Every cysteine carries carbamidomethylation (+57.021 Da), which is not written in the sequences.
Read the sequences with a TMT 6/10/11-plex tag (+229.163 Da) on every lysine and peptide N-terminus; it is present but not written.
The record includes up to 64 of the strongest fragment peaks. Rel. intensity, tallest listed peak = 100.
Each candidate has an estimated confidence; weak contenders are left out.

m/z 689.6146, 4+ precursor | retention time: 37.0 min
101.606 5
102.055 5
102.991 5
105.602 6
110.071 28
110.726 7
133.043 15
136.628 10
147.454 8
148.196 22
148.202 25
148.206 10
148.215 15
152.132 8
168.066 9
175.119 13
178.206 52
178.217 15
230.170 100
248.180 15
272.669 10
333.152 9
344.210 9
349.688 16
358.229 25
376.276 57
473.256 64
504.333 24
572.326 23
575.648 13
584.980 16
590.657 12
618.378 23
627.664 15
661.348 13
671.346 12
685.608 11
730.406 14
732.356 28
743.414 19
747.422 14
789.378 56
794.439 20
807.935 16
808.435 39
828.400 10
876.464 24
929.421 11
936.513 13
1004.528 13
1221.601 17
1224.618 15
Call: QDVCGPLEKEHQEENQK
How sure: 99%
PTMs: only the fixed ones
Molecular formula: C108[13C]12H194N29[15N]3O39S
Calculated monoisotopic mass: 2754.4215 Da
Precursor error: +2.8 ppm
Explained intensity: 51%
Bonds covered: 13 of 16
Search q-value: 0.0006
Precursor neutral mass: 2754.429 Da
Peak assignments:
ion	m/z
y1 +K	376.28
y2 +Q	504.33
y3 +N	618.38
y4 +E	747.42
y5 +E	876.46
y6 +Q	1004.53
b1 +Q	358.23
b2 +D	473.26
b3 +V	572.33
b4 +C	732.36
b5 +G	789.38
b9++	743.41
b10++ +E	807.94
imm E	102.06
imm H	110.07
imm C(cam)	133.04
tag ion	230.17

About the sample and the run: In terms of species, the sample is from Felis catus. Protease used: trypsin. Instrument: Orbitrap Fusion Lumos.